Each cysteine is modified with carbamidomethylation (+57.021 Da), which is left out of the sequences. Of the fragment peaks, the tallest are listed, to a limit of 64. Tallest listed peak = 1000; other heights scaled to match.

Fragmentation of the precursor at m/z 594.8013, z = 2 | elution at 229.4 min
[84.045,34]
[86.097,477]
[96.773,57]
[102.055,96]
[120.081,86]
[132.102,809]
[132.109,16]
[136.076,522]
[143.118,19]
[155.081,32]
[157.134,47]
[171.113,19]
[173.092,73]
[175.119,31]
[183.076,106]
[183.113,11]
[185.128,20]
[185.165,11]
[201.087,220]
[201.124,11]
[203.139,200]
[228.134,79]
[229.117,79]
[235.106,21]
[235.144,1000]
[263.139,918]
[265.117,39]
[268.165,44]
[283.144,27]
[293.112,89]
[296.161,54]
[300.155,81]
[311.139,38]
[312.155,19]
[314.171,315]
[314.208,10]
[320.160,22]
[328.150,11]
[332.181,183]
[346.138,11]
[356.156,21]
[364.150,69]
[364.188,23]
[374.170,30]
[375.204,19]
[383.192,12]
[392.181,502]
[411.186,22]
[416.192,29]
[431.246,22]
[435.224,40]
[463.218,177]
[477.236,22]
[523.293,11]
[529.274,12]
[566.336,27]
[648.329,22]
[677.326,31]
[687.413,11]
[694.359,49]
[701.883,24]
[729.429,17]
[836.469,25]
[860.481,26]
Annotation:
132.102 → y1 +L
203.139 → y2 +A
332.181 → y3 +E
228.134 → b2 +LN
375.204 → b3 +F
694.359 → b6 +TAF
185.128 → y2-H2O
314.171 → y3-H2O
477.236 → y4-H2O
529.274 → b5-H2O
677.326 → b6-NH3
320.160 → internal FTA
346.138 → internal YEA-H2O
364.150 → internal YEA
84.045 → imm(E-H2O)
86.097 → imm(L/I)
102.055 → imm(E)
120.081 → imm(F)
136.076 → imm(Y)
Candidates, best first:
#1 LNFTAFYEAL - 0.99
Mods: none; Precursor mass error: +1.5 ppm; Share of listed intensity explained: 43%; Bond coverage: 6 of 9; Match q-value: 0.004; Measured neutral mass: 1187.588 Da; Residues the ladder does not order: L1-N2, T4-F6

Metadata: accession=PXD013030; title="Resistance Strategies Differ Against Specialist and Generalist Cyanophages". For digestion, trypsin was used. Instrument: Q Exactive (fragmentation by HCD).